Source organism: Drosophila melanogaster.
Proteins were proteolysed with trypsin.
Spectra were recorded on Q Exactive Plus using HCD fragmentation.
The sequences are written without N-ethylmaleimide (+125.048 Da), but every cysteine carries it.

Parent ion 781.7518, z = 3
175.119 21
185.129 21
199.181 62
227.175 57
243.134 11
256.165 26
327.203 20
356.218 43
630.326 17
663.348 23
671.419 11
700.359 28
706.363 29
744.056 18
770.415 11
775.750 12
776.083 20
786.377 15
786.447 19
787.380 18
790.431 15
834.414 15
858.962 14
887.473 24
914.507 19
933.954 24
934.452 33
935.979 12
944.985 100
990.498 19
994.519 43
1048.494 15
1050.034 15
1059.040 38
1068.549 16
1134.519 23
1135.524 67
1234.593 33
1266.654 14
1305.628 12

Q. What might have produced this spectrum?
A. {"LLEVN(deam)GHSLLGASHQDAVNVLR": "99%"}

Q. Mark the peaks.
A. y1 = 175.119, a2 = 199.181, b2 = 227.175, internal LE = 243.134, internal NVL = 327.203, b3 = 356.218, y19^3 = 663.348, y6 = 671.419, b14-H2O^2 = 706.363, y21^3 = 744.056, parent-H2O^3 = 775.750, parent-NH3^3 = 776.083, y7 = 786.447, y15^2 = 790.431, y16^2 = 858.962, y17^2 = 887.473, y8 = 914.507, y18-H2O^2 = 935.979, y18^2 = 944.985, y19^2 = 994.519, y20-H2O^2 = 1050.034, y20^2 = 1059.040, y12 = 1266.654